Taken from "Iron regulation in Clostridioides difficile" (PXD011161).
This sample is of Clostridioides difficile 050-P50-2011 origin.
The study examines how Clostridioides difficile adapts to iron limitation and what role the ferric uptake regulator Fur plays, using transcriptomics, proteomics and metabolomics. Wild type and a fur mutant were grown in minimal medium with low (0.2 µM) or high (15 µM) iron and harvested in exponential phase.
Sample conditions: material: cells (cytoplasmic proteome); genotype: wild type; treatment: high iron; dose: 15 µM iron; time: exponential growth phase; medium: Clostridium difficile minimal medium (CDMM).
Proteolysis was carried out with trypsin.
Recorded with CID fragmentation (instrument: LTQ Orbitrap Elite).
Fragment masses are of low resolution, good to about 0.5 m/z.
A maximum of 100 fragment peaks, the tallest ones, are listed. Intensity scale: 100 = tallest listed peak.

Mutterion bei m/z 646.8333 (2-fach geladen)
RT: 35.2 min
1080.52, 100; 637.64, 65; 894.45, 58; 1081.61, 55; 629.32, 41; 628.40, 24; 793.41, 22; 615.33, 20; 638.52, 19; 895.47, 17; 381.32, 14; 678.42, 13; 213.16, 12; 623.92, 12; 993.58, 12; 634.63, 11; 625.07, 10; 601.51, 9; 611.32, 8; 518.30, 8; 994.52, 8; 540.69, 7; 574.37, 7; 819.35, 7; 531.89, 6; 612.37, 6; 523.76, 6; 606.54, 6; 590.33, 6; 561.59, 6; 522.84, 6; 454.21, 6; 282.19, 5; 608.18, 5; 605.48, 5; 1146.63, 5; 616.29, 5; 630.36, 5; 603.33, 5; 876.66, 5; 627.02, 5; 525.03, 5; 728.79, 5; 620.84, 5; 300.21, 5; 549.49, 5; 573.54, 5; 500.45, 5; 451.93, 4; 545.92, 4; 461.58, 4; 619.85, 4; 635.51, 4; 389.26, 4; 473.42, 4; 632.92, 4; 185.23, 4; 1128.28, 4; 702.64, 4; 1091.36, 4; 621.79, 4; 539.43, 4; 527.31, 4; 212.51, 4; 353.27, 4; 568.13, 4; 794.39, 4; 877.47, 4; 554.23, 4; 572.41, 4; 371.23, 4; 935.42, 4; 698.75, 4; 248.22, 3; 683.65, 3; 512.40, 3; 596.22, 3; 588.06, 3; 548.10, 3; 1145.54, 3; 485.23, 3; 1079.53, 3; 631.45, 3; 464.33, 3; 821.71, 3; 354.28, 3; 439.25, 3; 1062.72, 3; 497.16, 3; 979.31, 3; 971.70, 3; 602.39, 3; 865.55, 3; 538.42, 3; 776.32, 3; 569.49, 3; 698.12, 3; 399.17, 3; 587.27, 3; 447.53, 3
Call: LVSVTDTEEATK
Assignment confidence: 99%
Other candidates: none in contention
Calculated monoisotopic mass: 1291.6507 Da
Intensity explained: 49%
Cleavages seen: 7 of 11
Peak assignments: 185.23 a2, 213.16 b2, 248.22 y2, 282.19 b3-H2O, 300.21 b3, 381.32 b4-H2O, 615.33 b6, 616.29 b6 isotope, 637.64 prec-H2O++, 678.42 y6, 776.32 y7-NH3, 793.41 y7, 794.39 y7 isotope, 894.45 y8, 895.47 y8 isotope, 993.58 y9, 994.52 y9 isotope, 1080.52 y10, 1081.61 y10 isotope, 1146.63 b11